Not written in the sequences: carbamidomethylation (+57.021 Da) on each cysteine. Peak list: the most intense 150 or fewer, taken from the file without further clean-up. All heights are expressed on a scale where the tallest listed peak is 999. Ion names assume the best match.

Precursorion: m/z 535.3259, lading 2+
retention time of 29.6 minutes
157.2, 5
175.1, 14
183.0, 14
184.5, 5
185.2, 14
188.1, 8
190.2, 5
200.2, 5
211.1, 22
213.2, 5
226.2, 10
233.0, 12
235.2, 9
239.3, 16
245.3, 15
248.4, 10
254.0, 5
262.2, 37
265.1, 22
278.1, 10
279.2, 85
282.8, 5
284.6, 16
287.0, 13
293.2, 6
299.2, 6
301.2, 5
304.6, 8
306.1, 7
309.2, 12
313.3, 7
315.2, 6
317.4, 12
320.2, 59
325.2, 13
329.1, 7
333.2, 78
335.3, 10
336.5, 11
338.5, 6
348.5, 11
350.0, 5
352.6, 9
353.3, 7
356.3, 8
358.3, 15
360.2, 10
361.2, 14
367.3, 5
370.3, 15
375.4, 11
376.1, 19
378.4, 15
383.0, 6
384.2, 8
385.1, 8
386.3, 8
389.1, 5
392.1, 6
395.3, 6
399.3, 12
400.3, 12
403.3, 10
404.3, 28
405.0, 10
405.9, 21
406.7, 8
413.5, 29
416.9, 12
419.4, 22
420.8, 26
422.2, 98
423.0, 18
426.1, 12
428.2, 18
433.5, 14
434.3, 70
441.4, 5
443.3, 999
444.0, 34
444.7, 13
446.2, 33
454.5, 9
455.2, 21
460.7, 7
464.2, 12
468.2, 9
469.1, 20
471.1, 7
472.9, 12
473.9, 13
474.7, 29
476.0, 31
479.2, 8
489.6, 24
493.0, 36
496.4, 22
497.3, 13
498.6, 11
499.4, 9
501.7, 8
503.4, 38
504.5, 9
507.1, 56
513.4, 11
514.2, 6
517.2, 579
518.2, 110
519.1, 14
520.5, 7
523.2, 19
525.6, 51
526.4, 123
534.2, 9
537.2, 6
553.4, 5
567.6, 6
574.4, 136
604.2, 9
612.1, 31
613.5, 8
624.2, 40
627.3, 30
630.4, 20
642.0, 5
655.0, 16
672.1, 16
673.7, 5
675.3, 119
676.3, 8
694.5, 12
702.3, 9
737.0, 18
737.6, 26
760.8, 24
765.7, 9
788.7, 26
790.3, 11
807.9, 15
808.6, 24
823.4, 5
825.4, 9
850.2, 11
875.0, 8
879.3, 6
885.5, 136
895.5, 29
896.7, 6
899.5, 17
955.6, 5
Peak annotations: y2 +SR 262.2, y3 +A 333.2, y4 +L 446.2, y5 +A 517.2, y6 +G 574.4, y7 +T 675.3, y9 +PL 885.5, y9++ 443.3, b5 496.4, b7 +GA 624.2, b9 +LA 808.6, b10 +S 895.5, prec-H2O++ 526.4, y5 iso1 518.2, y7 iso1 676.3
ID: ALPLTGALASR
P(correct): 99%
Modifications: none
Formula: C47H84N14O14
Calculated mass: 1068.6291 Da
Precursor mass error: +7.6 ppm
Matched intensity: 55%
Organism: Lactiplantibacillus plantarum

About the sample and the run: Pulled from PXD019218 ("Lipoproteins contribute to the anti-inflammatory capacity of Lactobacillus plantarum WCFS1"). Organism: Lactiplantibacillus plantarum WCFS1. Lactobacillus plantarum WCFS1 wild type and its lgt (prolipoprotein diacylglyceryl transferase) deletion mutant were compared by proteomics of culture supernatant proteins. The aim was to see how loss of lipoprotein acylation changes the secreted proteins, including release of lipoproteins. Sample conditions: strain: WCFS1; material: culture supernatant proteins; medium: chemically defined medium; extract: TCA precipitation, SDS-PAGE gel slices; genotype: lgt deletion mutant; fraction: gel slice 1. Proteolysis was carried out with trypsin. Spectra were recorded on LTQ Orbitrap using CID fragmentation. Fragment masses are of low resolution, good to about 0.5 m/z.